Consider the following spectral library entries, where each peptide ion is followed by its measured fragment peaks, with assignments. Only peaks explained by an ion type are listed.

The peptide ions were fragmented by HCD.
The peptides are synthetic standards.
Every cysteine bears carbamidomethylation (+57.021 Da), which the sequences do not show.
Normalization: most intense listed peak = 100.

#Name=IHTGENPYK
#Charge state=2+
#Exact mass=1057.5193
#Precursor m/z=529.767
#m/z  abundance  ion
945.441  4  y8
912.423  2  b8
894.409  3  b8-H2O
808.384  100  y7
790.373  10  y7-H2O
707.336  25  y6
652.305  23  b6
634.294  14  b6-H2O
538.261  2  b5
520.762  54  p-H2O^2+
504.248  4  y4-NH3
473.225  90  y8^2+
464.220  85  y8-H2O^2+
407.229  32  y3
402.162  4  internal-TGEN
389.219  2  y3-H2O
375.180  2  b7^2+
352.198  10  b3
334.187  3  b3-H2O
310.176  5  y2
261.124  3  internal-PY
251.150  94  b2
239.114  9  internal-HT
233.128  6  internal-PY-CO
223.155  19  a2
147.113  14  y1
130.086  6  y1-NH3
129.102  8  y1-H2O
110.071  22  Imm-H
END
ID confidence: 99%

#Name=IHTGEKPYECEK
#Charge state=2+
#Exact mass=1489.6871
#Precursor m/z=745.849
#m/z  abundance  ion
1344.584  3  b11
1240.552  49  y10
1222.532  4  y10-H2O
1139.500  16  y9
1055.512  4  b9
954.434  5  y7 isotope
953.431  5  y7
825.343  21  y6
736.845  100  p-H2O^2+
689.308  33  y11^2+
680.302  7  y11-H2O^2+
673.293  4  b11^2+ isotope
672.797  4  b11^2+
666.356  7  b6
620.780  16  y10^2+
538.263  7  b5
436.185  5  y3
352.198  17  b3
251.150  51  b2
END
ID confidence: 99%